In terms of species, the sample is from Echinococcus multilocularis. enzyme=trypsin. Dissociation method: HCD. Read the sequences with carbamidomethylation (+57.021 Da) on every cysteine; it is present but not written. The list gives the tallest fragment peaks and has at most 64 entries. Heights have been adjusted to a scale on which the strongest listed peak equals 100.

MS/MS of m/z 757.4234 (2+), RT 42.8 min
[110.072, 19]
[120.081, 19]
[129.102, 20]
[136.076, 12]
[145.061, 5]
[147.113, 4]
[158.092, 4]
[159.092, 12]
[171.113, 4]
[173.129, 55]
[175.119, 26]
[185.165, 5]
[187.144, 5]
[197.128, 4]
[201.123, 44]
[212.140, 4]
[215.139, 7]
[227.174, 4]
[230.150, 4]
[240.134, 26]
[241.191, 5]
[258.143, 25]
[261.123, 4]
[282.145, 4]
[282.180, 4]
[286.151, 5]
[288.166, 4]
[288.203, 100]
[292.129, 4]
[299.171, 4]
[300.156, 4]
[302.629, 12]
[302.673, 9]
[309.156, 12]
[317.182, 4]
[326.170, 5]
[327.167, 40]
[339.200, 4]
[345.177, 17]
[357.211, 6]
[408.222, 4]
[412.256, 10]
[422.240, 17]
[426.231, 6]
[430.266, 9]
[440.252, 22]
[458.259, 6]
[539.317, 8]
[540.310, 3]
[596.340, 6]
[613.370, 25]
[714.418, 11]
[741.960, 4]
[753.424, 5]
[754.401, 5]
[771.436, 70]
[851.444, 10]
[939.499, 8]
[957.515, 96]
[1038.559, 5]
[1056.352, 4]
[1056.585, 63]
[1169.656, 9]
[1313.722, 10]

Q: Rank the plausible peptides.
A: SIGSIVWGTPLDLR
Conf.: 0.99
Lower-ranked matches: none found

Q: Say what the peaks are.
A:
ion	m/z
y2	288.203
y8	957.515
y7	771.436
y9	1056.585
a2	173.129
b2	201.123
b4-H2O	327.167
b3-H2O	240.134
y1	175.119
y5	613.370
b3	258.143
b5-H2O	440.252
b4	345.177
Imm-W	159.092
y6	714.418
y12	1313.722
a5	430.266
b6-H2O	539.317
y8-H2O	939.499
GSIV internal	357.211
y5-NH3	596.340
b5	458.259
PLD internal	326.170
y7-H2O	753.424
GS internal	145.061
a4	317.182
a3	230.150
IG internal	171.113
y1-NH3	158.092

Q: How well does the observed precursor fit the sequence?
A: Theory gives m/z 757.4223; the error is then +1.5 ppm.

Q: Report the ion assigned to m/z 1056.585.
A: The ion y9 accounts for m/z 1056.585: the last 9 residues (VWGTPLDLR), charge 1+.

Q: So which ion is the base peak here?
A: The ion y2 accounts for m/z 288.203: the last 2 residues (LR), charge 1+.